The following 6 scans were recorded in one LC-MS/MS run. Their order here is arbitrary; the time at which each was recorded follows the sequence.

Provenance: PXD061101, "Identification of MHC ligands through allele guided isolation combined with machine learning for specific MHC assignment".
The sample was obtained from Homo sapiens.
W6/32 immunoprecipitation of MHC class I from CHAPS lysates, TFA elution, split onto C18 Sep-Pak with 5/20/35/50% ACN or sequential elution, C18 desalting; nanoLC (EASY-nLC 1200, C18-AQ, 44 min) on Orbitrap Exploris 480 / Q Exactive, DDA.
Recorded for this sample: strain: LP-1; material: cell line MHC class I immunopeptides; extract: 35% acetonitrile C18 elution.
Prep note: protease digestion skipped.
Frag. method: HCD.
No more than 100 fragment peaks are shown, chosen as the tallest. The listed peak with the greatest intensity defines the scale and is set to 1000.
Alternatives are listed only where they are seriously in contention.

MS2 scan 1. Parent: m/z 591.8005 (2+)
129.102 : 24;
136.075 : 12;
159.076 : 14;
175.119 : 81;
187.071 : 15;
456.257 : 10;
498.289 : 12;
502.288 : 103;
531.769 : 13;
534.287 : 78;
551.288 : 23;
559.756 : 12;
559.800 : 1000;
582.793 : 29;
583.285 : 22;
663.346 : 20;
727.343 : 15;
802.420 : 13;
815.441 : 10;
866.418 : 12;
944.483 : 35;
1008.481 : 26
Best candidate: DALRYM[Oxidation]IER (prob. 99%)
Explained peaks: {"y1": 175.119, "y5": 727.343, "y8++": 534.287, "b2": 187.071, "b4": 456.257, "b8": 1008.481, "y5-CH4SO": 663.346, "y6-NH3": 866.418, "y8-CH4SO++": 502.288, "b7-CH4SO": 815.441, "b8-CH4SO": 944.483, "a2": 159.076, "precursor-CH4SO++": 559.800, "precursor-H2O++": 582.793, "precursor-NH3++": 583.285, "Imm-Y": 136.075}
tR = 29.3 min

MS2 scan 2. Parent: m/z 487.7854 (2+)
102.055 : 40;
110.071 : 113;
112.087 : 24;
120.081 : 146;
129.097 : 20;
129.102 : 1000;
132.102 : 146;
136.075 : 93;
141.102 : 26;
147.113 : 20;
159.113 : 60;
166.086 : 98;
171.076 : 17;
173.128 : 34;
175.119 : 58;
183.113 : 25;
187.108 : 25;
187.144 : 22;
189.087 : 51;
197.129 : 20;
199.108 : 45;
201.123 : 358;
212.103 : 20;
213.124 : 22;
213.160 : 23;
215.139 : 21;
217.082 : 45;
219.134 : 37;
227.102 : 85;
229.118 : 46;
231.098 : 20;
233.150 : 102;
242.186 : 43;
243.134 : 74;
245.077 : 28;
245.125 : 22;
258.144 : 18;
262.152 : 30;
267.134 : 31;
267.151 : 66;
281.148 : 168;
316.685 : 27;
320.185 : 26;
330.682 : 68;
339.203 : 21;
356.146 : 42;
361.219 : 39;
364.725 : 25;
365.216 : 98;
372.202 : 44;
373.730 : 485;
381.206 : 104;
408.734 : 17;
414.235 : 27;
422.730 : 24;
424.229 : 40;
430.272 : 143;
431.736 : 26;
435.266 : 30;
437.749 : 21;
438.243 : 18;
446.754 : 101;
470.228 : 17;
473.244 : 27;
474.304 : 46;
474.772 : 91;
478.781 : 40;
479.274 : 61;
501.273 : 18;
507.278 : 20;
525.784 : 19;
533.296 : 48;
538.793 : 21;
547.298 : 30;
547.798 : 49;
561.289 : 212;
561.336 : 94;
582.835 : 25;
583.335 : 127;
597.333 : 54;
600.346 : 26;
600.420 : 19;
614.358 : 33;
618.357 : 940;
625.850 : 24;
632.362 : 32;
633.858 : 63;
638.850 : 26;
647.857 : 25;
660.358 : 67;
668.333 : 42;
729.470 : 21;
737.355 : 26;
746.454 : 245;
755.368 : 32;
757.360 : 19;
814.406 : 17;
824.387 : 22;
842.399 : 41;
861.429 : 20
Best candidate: DLKGSLVSR (prob. 99%)
Explained peaks: {"y1": 175.119, "y2": 262.152, "y3": 361.219, "y4": 474.304, "y5": 561.336, "y6": 618.357, "y7": 746.454, "y7++": 373.730, "y8++": 430.272, "b2": 229.118, "b4": 414.235, "b5": 501.273, "y2-NH3": 245.125, "y6-H2O": 600.346, "y7-H2O++": 364.725, "y7-NH3++": 365.216, "b3-H2O": 339.203, "b4-NH3++": 199.108, "a2": 201.123, "precursor-H2O++": 478.781, "precursor-NH3++": 479.274, "int(GSL)": 258.144, "Imm-R-NH3": 112.087}
tR = 22.6 min

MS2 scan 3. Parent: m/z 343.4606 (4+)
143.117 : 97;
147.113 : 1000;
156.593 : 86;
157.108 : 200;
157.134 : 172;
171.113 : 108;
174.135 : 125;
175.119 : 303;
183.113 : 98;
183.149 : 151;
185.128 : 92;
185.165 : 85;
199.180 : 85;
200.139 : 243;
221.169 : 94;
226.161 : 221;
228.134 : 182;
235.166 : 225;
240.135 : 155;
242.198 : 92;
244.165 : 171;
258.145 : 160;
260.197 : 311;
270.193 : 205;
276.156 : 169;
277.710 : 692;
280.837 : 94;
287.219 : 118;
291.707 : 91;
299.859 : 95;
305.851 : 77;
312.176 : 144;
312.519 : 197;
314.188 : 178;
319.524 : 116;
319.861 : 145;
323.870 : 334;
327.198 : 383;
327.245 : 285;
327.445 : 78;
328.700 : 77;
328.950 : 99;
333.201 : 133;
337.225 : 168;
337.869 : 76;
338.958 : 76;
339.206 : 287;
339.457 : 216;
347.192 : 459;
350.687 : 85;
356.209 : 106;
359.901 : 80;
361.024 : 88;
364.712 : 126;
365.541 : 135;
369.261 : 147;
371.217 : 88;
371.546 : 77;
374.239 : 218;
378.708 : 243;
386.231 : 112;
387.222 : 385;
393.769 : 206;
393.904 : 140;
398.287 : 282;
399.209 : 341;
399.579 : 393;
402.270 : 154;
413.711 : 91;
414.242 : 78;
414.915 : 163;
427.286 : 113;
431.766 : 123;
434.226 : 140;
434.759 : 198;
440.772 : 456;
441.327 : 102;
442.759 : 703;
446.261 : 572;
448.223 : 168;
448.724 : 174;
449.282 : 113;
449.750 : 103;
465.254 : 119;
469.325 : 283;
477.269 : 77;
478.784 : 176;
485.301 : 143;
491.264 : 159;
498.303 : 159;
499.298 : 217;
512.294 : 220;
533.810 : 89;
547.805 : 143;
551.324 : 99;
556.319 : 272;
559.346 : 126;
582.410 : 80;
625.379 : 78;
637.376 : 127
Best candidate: RISNREKLNLK (prob. 99%)
Explained peaks: {"y1": 147.113, "y2": 260.197, "y3": 374.239, "y4++": 244.165, "y9++": 551.324, "b2": 270.193, "b5++": 314.188, "b6++": 378.708, "b7++": 442.759, "b8++": 499.298, "b8+++": 333.201, "b9++": 556.319, "b9+++": 371.217, "b9-NH3++": 547.805, "a2": 242.198, "precursor-H2O++++": 338.958, "precursor-NH3++++": 339.206, "precursor-NH3++++ isotope": 339.457}
tR = 8.4 min

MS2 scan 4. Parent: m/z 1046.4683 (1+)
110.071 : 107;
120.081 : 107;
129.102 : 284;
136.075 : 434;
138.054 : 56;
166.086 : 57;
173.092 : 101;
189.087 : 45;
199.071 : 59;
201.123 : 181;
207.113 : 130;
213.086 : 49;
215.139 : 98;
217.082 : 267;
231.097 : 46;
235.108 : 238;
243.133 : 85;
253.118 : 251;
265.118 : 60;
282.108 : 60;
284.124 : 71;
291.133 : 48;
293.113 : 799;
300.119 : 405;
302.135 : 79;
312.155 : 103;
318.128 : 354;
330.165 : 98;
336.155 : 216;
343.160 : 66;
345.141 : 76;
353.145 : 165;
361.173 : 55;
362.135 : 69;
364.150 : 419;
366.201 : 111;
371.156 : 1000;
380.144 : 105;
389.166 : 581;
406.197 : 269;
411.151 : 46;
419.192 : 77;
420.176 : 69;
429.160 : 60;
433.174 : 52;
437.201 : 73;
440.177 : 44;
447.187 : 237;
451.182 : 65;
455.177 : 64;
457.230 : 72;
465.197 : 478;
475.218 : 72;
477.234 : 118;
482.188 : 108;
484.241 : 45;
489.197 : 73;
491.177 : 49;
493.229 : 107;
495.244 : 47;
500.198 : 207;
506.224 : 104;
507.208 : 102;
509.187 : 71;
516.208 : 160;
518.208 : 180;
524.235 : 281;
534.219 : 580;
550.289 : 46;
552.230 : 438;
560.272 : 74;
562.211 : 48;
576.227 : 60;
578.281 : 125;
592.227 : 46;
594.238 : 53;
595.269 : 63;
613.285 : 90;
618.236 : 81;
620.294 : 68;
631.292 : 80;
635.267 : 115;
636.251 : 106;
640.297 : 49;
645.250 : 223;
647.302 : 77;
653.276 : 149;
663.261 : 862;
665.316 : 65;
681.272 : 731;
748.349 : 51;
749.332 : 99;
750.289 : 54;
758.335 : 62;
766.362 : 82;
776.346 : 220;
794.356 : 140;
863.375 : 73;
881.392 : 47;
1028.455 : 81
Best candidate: SETAYEISF (prob. 99%)
Explained peaks: {"y1": 166.086, "y2": 253.118, "y3": 366.201, "y4": 495.244, "b2": 217.082, "b3": 318.128, "b4": 389.166, "b5": 552.230, "b6": 681.272, "b7": 794.356, "b8": 881.392, "y2-H2O": 235.108, "y4-H2O": 477.234, "y5-H2O": 640.297, "b4-H2O": 371.156, "b5-H2O": 534.219, "b6-H2O": 663.261, "b7-H2O": 776.346, "b8-H2O": 863.375, "a2": 189.087, "a4": 361.173, "a5": 524.235, "a6": 653.276, "a7": 766.362, "precursor-H2O": 1028.455, "int(TA)": 173.092, "int(IS)": 201.123, "int(ET-H2O)": 213.086, "int(EI-CO)": 215.139, "int(ET)": 231.097, "int(EI)": 243.133, "int(YE-CO)": 265.118, "int(ETA-H2O)": 284.124, "int(YE)": 293.113, "int(ETA)": 302.135, "int(EIS-H2O)": 312.155, "int(EIS)": 330.165, "int(TAY)": 336.155, "int(AYE)": 364.150, "int(YEI)": 406.197, "int(ETAY)": 465.197, "int(YEIS)": 493.229, "Imm-F": 120.081, "Imm-Y": 136.075}
tR = 67.5 min

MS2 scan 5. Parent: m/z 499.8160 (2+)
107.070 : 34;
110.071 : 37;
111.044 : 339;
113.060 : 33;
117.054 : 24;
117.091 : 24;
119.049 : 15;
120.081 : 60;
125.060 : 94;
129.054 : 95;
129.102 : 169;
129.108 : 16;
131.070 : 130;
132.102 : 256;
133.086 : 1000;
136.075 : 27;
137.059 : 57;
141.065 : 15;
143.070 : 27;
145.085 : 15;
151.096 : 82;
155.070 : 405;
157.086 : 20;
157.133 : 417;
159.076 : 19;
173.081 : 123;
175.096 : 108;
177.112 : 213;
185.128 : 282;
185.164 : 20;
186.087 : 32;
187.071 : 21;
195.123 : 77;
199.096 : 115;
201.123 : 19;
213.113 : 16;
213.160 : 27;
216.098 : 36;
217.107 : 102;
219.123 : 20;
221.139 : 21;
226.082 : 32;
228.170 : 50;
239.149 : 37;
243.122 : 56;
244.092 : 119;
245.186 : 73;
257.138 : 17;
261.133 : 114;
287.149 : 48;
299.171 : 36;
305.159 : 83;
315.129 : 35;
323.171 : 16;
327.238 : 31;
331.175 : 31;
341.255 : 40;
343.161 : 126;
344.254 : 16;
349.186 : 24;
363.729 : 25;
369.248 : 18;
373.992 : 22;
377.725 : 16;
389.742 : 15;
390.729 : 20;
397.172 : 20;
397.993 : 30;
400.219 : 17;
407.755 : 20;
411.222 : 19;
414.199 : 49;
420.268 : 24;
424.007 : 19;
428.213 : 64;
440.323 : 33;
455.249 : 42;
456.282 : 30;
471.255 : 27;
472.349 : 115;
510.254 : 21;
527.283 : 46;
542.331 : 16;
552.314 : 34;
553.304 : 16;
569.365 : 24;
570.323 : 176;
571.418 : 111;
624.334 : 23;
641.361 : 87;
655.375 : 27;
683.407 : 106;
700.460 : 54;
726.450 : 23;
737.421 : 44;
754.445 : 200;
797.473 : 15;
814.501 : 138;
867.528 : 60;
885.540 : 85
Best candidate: LANEVKVLL (prob. 99%)
Explained peaks: {"y1": 132.102, "y2": 245.186, "y3": 344.254, "y4": 472.349, "y5": 571.418, "y6": 700.460, "y7": 814.501, "y7++": 407.755, "y8": 885.540, "b2": 185.128, "b3": 299.171, "b4": 428.213, "b5": 527.283, "b6": 655.375, "b7": 754.445, "b7++": 377.725, "b8": 867.528, "y7-NH3": 797.473, "b5-NH3": 510.254, "b7-NH3": 737.421, "a2": 157.133, "a4": 400.219, "a7": 726.450, "int(ANE)": 315.129, "int(VKV)": 327.238, "int(KVL)": 341.255, "int(NEV)": 343.161, "int(ANEV)": 414.199, "int(VKVL)": 440.323, "int(EVKV)": 456.282, "int(NEVK)": 471.255}
tR = 60.5 min

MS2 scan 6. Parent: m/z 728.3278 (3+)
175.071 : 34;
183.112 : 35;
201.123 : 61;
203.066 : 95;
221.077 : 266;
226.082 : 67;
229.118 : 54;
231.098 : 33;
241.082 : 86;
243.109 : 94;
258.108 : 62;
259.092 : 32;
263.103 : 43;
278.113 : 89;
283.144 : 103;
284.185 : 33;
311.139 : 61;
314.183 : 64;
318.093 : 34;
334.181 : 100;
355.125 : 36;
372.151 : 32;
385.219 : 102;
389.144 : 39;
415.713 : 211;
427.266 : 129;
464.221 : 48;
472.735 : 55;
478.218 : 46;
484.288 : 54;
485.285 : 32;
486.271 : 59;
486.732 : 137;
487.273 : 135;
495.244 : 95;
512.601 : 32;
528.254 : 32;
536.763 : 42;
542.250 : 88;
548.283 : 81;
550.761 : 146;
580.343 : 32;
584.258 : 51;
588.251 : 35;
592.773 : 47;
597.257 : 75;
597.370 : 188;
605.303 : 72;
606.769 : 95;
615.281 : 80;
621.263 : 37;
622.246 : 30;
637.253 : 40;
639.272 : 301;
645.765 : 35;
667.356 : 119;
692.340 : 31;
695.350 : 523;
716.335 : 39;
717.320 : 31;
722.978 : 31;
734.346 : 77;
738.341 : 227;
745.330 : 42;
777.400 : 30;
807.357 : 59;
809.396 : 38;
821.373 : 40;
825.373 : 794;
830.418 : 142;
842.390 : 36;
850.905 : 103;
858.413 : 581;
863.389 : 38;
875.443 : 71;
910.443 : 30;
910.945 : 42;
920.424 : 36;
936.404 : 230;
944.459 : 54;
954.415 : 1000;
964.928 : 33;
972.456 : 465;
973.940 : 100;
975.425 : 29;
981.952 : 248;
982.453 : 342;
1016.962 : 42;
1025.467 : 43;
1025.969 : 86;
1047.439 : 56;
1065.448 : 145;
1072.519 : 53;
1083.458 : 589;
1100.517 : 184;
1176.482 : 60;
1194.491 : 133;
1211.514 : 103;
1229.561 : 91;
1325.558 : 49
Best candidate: LDRYFYNQEESVRFDSD (prob. 99%)
Explained peaks: {"y2": 221.077, "y5": 639.272, "y6": 738.341, "y7": 825.373, "y8": 954.415, "y9": 1083.458, "y10": 1211.514, "y11": 1325.558, "b2": 229.118, "b3": 385.219, "b4": 548.283, "b5": 695.350, "b6": 858.413, "b7": 972.456, "b7++": 486.732, "b8": 1100.517, "b8++": 550.761, "b9": 1229.561, "b9++": 615.281, "b13++": 850.905, "b15++": 981.952, "b16++": 1025.467, "y2-H2O": 203.066, "y3-H2O": 318.093, "y5-H2O": 621.263, "y5-NH3": 622.246, "y7-H2O": 807.357, "y8-H2O": 936.404, "y9-H2O": 1065.448, "y10-NH3": 1194.491, "y10-H2O++": 597.257, "b7-NH3++": 478.218, "b8-NH3++": 542.250, "b9-NH3++": 606.769, "b13-NH3++": 842.390, "b16-NH3++": 1016.962, "a2": 201.123, "a5": 667.356, "a6": 830.418, "a7": 944.459, "a8": 1072.519, "int(EE-CO)": 231.098, "int(EE-H2O)": 241.082, "int(NQ)": 243.109, "int(QE)": 258.108, "int(EE)": 259.092, "int(FD)": 263.103, "int(YN)": 278.113, "int(YF-CO)": 283.144, "int(YF)": 311.139, "int(NQE)": 372.151, "b15++ isotope": 982.453, "b16++ isotope": 1025.969}
tR = 55.3 min